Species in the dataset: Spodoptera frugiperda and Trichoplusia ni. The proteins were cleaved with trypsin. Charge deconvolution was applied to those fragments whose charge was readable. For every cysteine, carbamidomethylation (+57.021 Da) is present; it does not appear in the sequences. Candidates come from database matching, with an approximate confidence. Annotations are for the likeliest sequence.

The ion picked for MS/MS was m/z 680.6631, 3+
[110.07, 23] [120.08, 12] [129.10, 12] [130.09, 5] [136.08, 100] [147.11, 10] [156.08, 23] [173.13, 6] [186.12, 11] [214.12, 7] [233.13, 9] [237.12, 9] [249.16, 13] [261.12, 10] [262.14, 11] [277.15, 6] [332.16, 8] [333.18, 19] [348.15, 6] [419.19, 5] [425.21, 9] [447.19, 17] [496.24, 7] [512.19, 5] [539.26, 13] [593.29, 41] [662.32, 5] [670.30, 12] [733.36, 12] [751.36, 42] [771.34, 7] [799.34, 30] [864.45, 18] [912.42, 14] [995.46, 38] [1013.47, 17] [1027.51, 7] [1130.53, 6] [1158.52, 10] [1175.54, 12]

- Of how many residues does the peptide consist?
  Its length is 18 residues.

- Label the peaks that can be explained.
  147.11 y1 +K | 262.14 y2 +D | 333.18 y3 +A | 496.24 y4 +Y | 593.29 y5 +P | 751.36 y7 +AS | 864.45 y8 +I | 1027.51 y9 +Y | 425.21 b4 | 539.26 b5 +N | 670.30 b6 +M | 799.34 b7 +E | 912.42 b8 +L | 1013.47 b9 +T | 129.10 y1-H2O | 130.09 y1-NH3 | 662.32 y6-H2O | 261.12 b5-H2O 2+ | 995.46 b9-H2O | 1158.52 b10-H2O | 771.34 a7 | 249.16 internal YI-CO | 277.15 internal YI | 332.16 internal PYA | 348.15 internal SPY | 419.19 internal ASPY | 447.19 internal PYAD | 512.19 internal HNME | 110.07 Imm-H | 136.08 Imm-Y

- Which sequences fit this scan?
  {"STVHNMELTYIASPYADK": "99%"}